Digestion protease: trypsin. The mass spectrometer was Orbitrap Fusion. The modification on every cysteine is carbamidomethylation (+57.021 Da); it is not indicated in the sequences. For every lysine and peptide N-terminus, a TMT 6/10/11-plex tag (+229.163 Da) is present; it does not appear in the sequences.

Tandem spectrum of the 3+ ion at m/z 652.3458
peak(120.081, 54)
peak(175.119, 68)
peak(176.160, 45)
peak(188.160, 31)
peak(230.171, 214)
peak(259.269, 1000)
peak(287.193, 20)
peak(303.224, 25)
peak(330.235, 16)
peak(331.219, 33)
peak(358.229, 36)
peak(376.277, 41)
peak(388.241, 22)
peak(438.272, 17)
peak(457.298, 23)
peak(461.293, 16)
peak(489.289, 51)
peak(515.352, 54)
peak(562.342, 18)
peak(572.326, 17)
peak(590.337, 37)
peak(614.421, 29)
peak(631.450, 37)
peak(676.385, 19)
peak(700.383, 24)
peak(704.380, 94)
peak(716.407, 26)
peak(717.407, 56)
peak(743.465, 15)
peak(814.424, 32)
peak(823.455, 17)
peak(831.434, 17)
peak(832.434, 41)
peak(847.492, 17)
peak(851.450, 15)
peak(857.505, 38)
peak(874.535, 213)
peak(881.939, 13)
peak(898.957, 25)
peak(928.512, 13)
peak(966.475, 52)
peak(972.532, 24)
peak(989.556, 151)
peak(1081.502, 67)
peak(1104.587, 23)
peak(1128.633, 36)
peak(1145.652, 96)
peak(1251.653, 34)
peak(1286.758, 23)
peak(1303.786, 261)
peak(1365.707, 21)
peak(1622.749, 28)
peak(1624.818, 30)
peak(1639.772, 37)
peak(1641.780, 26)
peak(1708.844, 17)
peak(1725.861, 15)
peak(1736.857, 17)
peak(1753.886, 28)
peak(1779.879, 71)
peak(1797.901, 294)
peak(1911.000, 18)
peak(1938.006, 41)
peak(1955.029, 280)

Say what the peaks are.
y1 +R at 175.12; y3 +VK at 631.45; y5 +NE at 874.54; y6 +D at 989.56; y7 +D at 1104.59; y8 +F at 1251.65; y9 +N at 1365.71; y12 +GTT at 1624.82; b1 +T at 331.22; b2 +G at 388.24; b3 +T at 489.29; b4 +T at 590.34; b5 +N at 704.38; b6 +F at 851.45; b7 +D at 966.48; b8 +D at 1081.50; y2-NH3 at 515.35; y3-NH3 at 614.42; y4-NH3 at 743.47; y5-NH3 at 857.51; y6-NH3 at 972.53; b4-H2O at 572.33; a1 at 303.22; a3 at 461.29; a4 at 562.34; a5 at 676.39; a6 at 823.46; parent at 1955.03; immonium F at 120.08; tag ion at 230.17

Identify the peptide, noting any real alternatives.
TGTTNFDDNEVKR
Probability correct: 99%
Not ruled out: none

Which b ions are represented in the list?
b1, b2, b3, b4, b5, b6, b7 and b8.

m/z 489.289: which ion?
m/z: 489.289 | Ion: b3 | Description: the first 3 residues (TGT), charge 1+

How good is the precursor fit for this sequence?
With a calculated m/z of 652.3460, the error comes to -0.3 ppm.

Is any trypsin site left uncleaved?
The number of missed sites is 1: after K12.